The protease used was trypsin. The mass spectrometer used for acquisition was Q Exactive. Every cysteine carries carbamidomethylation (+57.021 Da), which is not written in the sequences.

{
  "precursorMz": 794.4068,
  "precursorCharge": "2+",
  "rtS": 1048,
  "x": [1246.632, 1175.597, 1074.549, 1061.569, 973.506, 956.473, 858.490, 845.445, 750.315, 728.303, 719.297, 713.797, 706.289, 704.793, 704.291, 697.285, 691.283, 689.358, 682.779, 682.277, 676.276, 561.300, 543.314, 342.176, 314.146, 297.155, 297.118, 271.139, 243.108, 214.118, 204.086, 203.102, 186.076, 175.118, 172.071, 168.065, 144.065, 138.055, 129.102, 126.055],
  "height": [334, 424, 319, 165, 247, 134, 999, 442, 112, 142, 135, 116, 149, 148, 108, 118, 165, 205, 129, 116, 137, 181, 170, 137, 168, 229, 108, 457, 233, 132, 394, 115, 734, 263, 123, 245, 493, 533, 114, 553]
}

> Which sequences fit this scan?
VNGAATTQGVQTTRPS
Probability: 99%

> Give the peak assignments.
271.139: b3, 845.445: y8, 1175.597: y11, 1246.632: y12, 1074.549: y10, 973.506: y9, 243.108: int(NGA), 689.358: y6, 561.300: y5, 314.146: int(NGAA), 342.176: b4, 956.473: y9-NH3, 214.118: b2, 203.102: y2

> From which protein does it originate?
Immmunoglobulin lambda light chain variable region (IGL, A0A0A1E6A8), residues 174 to 189.

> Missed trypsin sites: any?
Zero.

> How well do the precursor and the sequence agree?
The m/z calculates to 794.4079, so the error is -1.4 ppm.

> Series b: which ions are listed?
b2, b3 and b4.